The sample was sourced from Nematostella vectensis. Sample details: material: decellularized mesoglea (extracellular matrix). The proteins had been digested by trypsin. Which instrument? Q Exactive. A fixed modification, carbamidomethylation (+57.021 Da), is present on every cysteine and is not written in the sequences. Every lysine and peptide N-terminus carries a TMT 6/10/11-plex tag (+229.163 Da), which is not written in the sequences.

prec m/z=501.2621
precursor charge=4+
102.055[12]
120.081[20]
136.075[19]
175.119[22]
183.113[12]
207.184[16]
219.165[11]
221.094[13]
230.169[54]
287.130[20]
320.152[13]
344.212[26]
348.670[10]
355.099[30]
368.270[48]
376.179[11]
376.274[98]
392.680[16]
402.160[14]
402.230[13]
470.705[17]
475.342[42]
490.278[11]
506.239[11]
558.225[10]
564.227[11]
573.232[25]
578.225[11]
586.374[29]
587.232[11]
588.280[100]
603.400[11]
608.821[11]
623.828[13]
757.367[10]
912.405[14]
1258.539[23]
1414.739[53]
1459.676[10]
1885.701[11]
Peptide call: NEDPAESYLLQVK plus a potassium ion in place of a proton (+37.956 Da), site not determined [high, 90%]
Source protein: Gelsolin-like domain-containing protein (NEMVEDRAFT_v1g221469, A7T2N1)
Protein positions: 528-540
Labelled peaks: 102.055 imm(E), 136.075 imm(Y), 230.169 intact tag, 344.212 b1, 376.274 y1, 475.342 y2, 586.374 y3-NH3, 588.280 b3, 603.400 y3, 623.828 y8^2+, 1414.739 y10